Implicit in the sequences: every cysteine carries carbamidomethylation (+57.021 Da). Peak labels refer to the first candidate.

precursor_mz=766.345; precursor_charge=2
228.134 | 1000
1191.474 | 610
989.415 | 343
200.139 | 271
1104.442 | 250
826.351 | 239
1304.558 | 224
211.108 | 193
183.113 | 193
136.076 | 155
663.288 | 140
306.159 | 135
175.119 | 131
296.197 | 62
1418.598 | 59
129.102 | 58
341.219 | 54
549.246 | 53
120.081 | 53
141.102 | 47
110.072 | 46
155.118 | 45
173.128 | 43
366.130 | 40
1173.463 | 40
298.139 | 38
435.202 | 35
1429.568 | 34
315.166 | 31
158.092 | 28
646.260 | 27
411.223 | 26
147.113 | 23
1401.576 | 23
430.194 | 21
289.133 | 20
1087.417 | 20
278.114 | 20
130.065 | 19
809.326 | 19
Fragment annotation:
- y1+ +R, 175.119
- y2+ +M, 306.159
- y3+ +E, 435.202
- y4+ +N, 549.246
- y5+ +N, 663.288
- y6+ +Y, 826.351
- y7+ +Y, 989.415
- y8+ +D, 1104.442
- y9+ +S, 1191.474
- y10+ +I, 1304.558
- y11+ +N, 1418.598
- b2+ +IN, 228.134
- b3+ +I, 341.219
- y1-NH3+, 158.092
- y2-NH3+, 289.133
- y5-NH3+, 646.260
- y6-NH3+, 809.326
- y8-NH3+, 1087.417
- y9-H2O+, 1173.463
- y11-NH3+, 1401.576
- b2-NH3+, 211.108
- b4-NH3+, 411.223
- a2+, 200.139
- int(YN), 278.114
- int(NIS), 315.166
- int(SDY), 366.130
- int(NISD), 430.194
- imm. Y, 136.076
Ranking: {"INISDYYNNEMR": "very strong, 99%"}
Intensity explained: 86% | Cleavages seen: 11 of 11 | From protein: GTPase-activating protein, putative (PF3D7_1114200, Q8IIL9) | Residues: 222-233 | Organism: Plasmodium falciparum | Observed mass: 1530.675 Da

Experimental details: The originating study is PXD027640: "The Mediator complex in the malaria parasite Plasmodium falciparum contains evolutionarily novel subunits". The sample was sourced from Plasmodium falciparum 3D7. Experimental condition: strain: 3D7; genotype: PfMed31 HA-tagged; treatment: bait: PfMed31-HA. Digested with trypsin. Note that the instrument was Q Exactive.